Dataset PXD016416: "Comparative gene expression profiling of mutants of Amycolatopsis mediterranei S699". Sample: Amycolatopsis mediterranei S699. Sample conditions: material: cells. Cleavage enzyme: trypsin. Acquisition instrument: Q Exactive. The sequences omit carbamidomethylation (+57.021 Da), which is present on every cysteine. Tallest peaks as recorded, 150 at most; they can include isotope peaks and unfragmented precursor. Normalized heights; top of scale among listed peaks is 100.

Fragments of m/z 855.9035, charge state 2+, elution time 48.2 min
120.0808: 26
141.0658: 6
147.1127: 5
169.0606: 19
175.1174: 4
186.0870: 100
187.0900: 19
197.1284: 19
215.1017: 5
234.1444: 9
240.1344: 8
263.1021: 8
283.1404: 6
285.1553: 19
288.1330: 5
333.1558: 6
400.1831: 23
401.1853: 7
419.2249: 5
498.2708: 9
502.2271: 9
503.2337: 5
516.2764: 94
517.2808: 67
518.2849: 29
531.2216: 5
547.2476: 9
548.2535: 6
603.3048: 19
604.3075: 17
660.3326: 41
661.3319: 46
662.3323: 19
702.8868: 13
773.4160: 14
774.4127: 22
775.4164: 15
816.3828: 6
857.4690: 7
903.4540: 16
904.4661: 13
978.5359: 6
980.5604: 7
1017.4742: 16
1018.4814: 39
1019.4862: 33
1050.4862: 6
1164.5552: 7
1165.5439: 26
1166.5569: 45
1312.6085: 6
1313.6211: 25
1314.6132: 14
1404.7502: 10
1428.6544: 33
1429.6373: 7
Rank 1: ANVDFFDELGSPGGASK
Confidence: 0.99
Modified residues: none | Elemental formula: C75H111N19O27 | Error: +1.6 ppm | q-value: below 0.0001 | Source protein: Ferredoxin (RAM_05220, A0A9R0U6F0) | Protein positions: 71-87 | Species: Amycolatopsis mediterranei | Order taken from the database: A1-N2, D7-E8, G13-A15
Identified fragments: y1 = 147.1127, y2 = 234.1444, y5 = 419.2249, y6 = 516.2764, y7 = 603.3048, y8 = 660.3326, y9 = 773.4160, y11 = 1017.4742, y12 = 1164.5552, b2 = 186.0870, b3 = 285.1553, b4 = 400.1831, b5 = 547.2476, y6-H2O = 498.2708, b2-NH3 = 169.0606, internal VD = 215.1017, internal DF = 263.1021, internal PGGA = 283.1404, immonium F = 120.0808, b2 13C = 187.0900, b4 13C = 401.1853, y6 13C = 517.2808, y6 13C2 = 518.2849, b5 13C = 548.2535